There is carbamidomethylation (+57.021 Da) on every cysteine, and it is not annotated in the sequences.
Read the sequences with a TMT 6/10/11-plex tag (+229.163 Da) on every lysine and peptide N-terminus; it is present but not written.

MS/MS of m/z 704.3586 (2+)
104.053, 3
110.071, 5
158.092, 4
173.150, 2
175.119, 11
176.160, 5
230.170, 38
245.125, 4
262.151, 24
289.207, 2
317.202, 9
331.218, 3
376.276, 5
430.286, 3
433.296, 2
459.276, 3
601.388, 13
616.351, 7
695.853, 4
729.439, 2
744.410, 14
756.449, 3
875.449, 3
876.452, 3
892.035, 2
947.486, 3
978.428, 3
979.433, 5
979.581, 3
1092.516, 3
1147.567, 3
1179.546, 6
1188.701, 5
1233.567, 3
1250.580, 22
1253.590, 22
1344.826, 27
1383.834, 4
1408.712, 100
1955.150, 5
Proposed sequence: SLGEQMAAESR
Estimated confidence: 0.99
Other candidates: none close
Chemical formula: C54[13C]4H99N16[15N]O21S
Calculated mass: 1406.7027 Da
Precursor mass error: -0.0 ppm
Share of listed intensity explained: 33%
Cleavages seen: 7 of 10
Source protein: Pleckstrin homology-like domain family B member 3 (PHLDB3, Q6NSJ2)
Identified fragments:
immonium M: 104.053
y1-NH3: 158.092
y1: 175.119
cleaved tag: 230.170
y2-NH3: 245.125
y2: 262.151
a1: 289.207
b1: 317.202
b2: 430.286
b4: 616.351
b5: 744.410
b6: 875.449
b6 M+1: 876.452
y9: 978.428

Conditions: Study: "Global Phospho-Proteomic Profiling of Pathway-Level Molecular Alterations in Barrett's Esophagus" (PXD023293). This sample is of Homo sapiens origin. Sample conditions: material: esophageal biopsy; multiplexed: Barrett's esophagus, paired adjacent normal and non-Barrett's control biopsies. The digesting enzyme was trypsin. Acquisition was done on Q Exactive HF-X. Processing: isotope clusters collapsed and converted to charge 1; other peaks left as measured.